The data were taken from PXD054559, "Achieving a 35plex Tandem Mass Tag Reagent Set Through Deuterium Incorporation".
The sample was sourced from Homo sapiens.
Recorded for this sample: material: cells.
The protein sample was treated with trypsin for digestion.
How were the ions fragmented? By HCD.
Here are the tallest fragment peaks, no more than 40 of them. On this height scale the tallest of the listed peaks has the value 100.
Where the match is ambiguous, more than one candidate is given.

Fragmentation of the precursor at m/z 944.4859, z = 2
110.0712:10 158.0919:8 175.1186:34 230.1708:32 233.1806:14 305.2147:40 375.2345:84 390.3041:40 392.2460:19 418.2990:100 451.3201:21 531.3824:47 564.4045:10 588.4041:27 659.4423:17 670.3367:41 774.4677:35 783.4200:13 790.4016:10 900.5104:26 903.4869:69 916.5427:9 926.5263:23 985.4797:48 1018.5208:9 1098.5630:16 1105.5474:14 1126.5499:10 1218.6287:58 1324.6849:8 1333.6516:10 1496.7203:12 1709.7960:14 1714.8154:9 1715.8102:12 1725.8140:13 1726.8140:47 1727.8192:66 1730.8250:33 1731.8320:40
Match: [+304.2071]-SYDLSDITQADLSR - 99%
PTMs: a TMTpro tag on the N-terminus; Backbone bonds with an ion: 9 of 13; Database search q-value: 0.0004; Protein: Leucine-rich repeat and calponin homology domain-containing protein 4 (LRCH4, O75427); Taxon: Homo sapiens; Residues whose order the peaks leave open: T8-D11, L12-S13
Assignments:
- 175.1186: y1
- 375.2345: y3
- 790.4016: y7
- 903.4869: y8
- 1018.5208: y9
- 1105.5474: y10
- 1218.6287: y11
- 1333.6516: y12
- 1496.7203: y13
- 392.2460: b1
- 670.3367: b3
- 783.4200: b4
- 985.4797: b6
- 1098.5630: b7
- 158.0919: y1-NH3
- 305.2147: whole tag